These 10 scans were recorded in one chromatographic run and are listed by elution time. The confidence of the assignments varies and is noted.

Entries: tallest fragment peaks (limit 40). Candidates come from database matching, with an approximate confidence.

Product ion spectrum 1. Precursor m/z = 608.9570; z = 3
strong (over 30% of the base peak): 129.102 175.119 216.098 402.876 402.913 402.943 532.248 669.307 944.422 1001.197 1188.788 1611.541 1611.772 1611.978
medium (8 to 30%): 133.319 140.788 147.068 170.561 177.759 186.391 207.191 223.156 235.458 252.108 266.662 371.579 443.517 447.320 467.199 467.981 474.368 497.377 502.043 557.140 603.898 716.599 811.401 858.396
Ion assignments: y1 175.119; y4 532.248; y5 669.307; y8 944.422; b2 216.098; b4 467.199
Best candidate: NTNHLSTISSTHQNDR
Match confidence: fairly confident, 90%
Alternative assignments: n/a
Error: -1.0 ppm
Bond coverage: 6 of 15
From protein: Arrestin_C domain-containing protein (A0A3Q0KKE8)

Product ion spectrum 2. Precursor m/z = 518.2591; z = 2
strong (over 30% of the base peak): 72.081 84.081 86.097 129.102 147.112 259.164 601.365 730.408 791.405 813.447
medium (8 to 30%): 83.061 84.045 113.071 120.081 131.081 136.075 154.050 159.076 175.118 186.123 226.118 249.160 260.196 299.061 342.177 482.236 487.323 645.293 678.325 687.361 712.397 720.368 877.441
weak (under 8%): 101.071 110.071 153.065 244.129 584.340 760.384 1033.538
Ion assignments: y1 147.112; y2 260.196; y4 487.323; y5 601.365; y6 730.408; y7 877.441; b2 159.076; y1-H2O 129.102; y5-NH3 584.340; y6-H2O 712.397; y7-CH4SO 813.447; a2 131.081; internal NNL 342.177; immonium E-H2O 84.045; immonium K-NH3 84.081; immonium L/I 86.097
Best candidate: ASM(ox)ENNLLK
Match confidence: confident, 99%
Alternative assignments: n/a
Error: -2.9 ppm
Bond coverage: 6 of 8
From protein: Putative soluble NSF attachment protein (SNAP) (A0A3Q0KGK8)

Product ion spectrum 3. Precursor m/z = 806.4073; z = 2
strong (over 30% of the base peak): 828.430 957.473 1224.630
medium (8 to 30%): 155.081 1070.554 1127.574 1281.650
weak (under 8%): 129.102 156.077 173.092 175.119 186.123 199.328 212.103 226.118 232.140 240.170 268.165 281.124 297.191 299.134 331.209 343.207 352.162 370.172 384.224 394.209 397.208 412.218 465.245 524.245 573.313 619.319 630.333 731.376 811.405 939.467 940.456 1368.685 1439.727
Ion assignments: y1 175.119; y2 232.140; y3 331.209; y5 573.313; y6 630.333; y7 731.376; y8 828.430; y9 957.473; y10 1070.554; y11 1127.574; y12 1224.630; y13 1281.650; y14 1368.685; y15 1439.727; b2 173.092; y8-NH3 811.405; y9-H2O 939.467; y9-NH3 940.456; b2-H2O 155.081; b3-H2O 226.118; b5-H2O 370.172; b7-H2O 524.245; internal GPG 212.103; internal PGI 268.165; internal SGPG 299.134; internal PGIE 397.208
Best candidate: ATASGPGIEPTGNQVGR
Match confidence: confident, 99%
Alternative assignments: n/a
Error: -0.7 ppm
Bond coverage: 14 of 16

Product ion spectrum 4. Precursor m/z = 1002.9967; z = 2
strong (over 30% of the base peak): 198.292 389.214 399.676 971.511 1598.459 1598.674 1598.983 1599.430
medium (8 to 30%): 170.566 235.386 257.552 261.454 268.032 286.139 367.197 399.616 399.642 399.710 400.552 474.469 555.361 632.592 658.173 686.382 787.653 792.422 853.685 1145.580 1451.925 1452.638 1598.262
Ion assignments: y3 389.214; y6 686.382; y9 971.511; y11 1145.580
Best candidate: IPTSVM(ox)NTSSPTSPTVNQK
Match confidence: tentative, 60%
Alternative assignments: n/a

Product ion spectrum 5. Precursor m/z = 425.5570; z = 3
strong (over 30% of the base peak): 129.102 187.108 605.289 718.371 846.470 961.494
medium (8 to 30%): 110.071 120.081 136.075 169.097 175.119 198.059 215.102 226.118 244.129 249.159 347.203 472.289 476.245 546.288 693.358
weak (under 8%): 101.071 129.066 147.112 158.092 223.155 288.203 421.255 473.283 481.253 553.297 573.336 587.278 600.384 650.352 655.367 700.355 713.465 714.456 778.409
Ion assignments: y1 175.119; y3 347.203; y4 476.245; y5 605.289; y6 718.371; y7 846.470; y8 961.494; y8^2 481.253; b2 215.102; y1-NH3 158.092; y5-H2O 587.278; y6-H2O 700.355; a2 187.108; internal DK 244.129
Best candidate: VDVDKLEETAR
Match confidence: confident, 99%
Alternative assignments: n/a
Error: -1.7 ppm
Bond coverage: 8 of 10
From protein: Thioredoxin (Q8T9N5)

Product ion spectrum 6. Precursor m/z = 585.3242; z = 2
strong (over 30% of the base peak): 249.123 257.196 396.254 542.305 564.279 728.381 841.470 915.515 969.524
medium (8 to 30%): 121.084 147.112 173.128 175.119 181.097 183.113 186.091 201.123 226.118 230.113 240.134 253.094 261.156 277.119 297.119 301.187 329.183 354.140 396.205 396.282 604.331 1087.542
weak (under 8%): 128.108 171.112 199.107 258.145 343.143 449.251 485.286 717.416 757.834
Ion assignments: y1 175.119; y4 485.286; y5 542.305; y6 728.381; y7 841.470; y9 969.524; b2 201.123; b3 258.145; b4 329.183; b2-H2O 183.113; b3-H2O 240.134; a2 173.128; a4 301.187; internal TGA 230.113
Best candidate: VTGAIWGPVNR
Match confidence: confident, 99%
Alternative assignments: n/a
Error: -1.2 ppm
Bond coverage: 7 of 10
From protein: Eukaryotic translation initiation factor 3 subunit I (A0A3Q0KBV4)

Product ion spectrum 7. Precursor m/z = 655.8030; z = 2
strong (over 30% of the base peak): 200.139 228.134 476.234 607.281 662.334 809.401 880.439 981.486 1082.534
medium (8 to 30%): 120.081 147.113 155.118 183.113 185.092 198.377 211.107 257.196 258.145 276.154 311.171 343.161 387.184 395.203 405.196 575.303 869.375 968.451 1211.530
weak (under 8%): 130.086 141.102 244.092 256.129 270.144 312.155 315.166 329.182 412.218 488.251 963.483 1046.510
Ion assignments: y3 395.203; y5 607.281; y7 869.375; y8 968.451; y11 1211.530; b4 343.161; a4 315.166; immonium F 120.081
Best candidate: VGGEVFDPDGYR
Match confidence: fairly confident, 90%
Alternative assignments: n/a
Error: -1.9 ppm
Bond coverage: 5 of 11
Probable second peptide in the scan: NLTTAFSVAEEK, charge 2, m/z 655.33; its peaks: y1 147.113; b2 228.134; y2 276.154; b3 329.182; y3 405.196; y4 476.234; y5 575.303; y6 662.334; y7 809.401; y8 880.439; y9 981.486; y10 1082.534

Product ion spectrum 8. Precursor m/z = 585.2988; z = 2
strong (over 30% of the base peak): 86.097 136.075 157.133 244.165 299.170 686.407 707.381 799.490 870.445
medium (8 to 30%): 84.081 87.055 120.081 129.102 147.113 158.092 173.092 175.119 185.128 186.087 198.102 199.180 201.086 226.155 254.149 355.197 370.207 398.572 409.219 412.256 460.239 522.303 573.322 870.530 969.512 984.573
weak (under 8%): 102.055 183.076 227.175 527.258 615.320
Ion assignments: y1 175.119; y3 409.219; y4 522.303; y6 707.381; y7 870.445; y8 969.512; b2 201.086; y1-NH3 158.092; b2-H2O 183.076; a1 102.055; a2 173.092; internal GQ 186.087; immonium L/I 86.097; immonium F 120.081; immonium Y 136.075
Best candidate: EAVYGQIFSR
Match confidence: confident, 99%
Alternative assignments: n/a
Error: -4.0 ppm
Bond coverage: 6 of 9
From protein: Protein MEMO1 (A0A3Q0KTB5)
Probable second peptide in the scan: AINAIILSEPK, charge 2, m/z 584.85; its peaks: y1 147.113; b2 185.128; y2 244.165; b3 299.170; b4 370.207; y4 460.239; y5 573.322; y6 686.407; y7 799.490; y8 870.530; y9 984.573

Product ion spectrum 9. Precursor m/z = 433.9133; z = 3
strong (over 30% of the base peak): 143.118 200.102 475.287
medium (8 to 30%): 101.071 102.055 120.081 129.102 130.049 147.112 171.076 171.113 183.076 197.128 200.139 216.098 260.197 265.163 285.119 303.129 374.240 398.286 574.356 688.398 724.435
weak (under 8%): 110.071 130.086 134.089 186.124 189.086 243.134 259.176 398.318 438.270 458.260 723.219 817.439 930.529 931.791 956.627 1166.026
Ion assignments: y1 147.112; y2 260.197; y3 374.240; y4 475.287; y5 574.356; y6 688.398; y7 817.439; y8 930.529; b2 171.113; y1-H2O 129.102; y1-NH3 130.086; y4-NH3 458.260; a2 143.118; internal AQ 200.102; internal TN 216.098; internal LE 243.134; immonium Q 101.071; immonium E 102.055
Best candidate: GIAQLENVTNLK
Match confidence: confident, 99%
Alternative assignments: n/a
Error: -1.0 ppm
Bond coverage: 9 of 11
From protein: Alpha-1,4 glucan phosphorylase (A0A3Q0KNL7)

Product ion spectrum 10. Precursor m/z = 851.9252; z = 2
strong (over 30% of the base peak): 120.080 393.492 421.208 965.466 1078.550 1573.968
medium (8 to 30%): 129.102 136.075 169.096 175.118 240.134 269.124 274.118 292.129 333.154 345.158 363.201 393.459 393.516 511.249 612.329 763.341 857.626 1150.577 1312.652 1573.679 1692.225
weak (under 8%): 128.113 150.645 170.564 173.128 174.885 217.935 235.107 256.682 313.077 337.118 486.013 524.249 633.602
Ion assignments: y4 511.249; y9 965.466; y10 1078.550; y12 1312.652; b3 292.129; y1-H2O 129.102; b3-H2O 274.118; internal PNG 269.124; immonium F 120.080; immonium Y 136.075
Best candidate: GSFVYALPNGSVSYNK
Match confidence: fairly confident, 90%
Alternative assignments: n/a
Error: -0.2 ppm
Bond coverage: 5 of 15
From protein: Proteasome activator PA28-gamma (PA28-gamma, C1LZ83)

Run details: The sample comes from Schistosoma mansoni. Recorded for this sample: material: esophageal fragment of adult worm; time: adult, 45 days after mouse infection. The protease here was trypsin. The spectra were recorded on Q Exactive HF.